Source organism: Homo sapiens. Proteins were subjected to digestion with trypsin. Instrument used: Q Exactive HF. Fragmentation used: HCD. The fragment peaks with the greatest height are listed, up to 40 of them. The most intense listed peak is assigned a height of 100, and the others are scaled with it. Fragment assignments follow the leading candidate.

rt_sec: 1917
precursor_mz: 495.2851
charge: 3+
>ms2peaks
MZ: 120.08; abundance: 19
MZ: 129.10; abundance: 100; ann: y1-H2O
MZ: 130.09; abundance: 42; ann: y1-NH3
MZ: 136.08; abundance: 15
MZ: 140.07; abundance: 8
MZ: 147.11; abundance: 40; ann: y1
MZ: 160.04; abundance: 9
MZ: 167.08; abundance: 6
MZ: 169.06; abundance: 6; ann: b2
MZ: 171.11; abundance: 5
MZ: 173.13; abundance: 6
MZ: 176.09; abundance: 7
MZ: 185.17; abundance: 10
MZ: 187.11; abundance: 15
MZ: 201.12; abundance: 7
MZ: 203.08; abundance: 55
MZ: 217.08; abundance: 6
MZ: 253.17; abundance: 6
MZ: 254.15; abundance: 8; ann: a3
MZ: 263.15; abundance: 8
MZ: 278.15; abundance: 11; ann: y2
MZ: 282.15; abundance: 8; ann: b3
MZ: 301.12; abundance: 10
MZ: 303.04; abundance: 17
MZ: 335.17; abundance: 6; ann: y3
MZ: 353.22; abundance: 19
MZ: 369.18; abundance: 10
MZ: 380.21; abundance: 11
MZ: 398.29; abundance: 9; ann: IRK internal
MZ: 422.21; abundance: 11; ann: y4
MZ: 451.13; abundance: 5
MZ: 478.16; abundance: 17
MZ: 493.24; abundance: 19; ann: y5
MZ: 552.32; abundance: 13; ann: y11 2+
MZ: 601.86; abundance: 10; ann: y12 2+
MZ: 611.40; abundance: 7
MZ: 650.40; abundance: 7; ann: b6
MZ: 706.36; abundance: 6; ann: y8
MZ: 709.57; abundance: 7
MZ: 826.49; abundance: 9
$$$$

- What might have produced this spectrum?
  [Gln->pyro-Glu]-QGLVIRKGGVASGMK, 0.99

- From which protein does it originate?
  Villin-1 (VIL1, P09327), residues 113 to 127.

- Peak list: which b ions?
  b2, b3 and b6.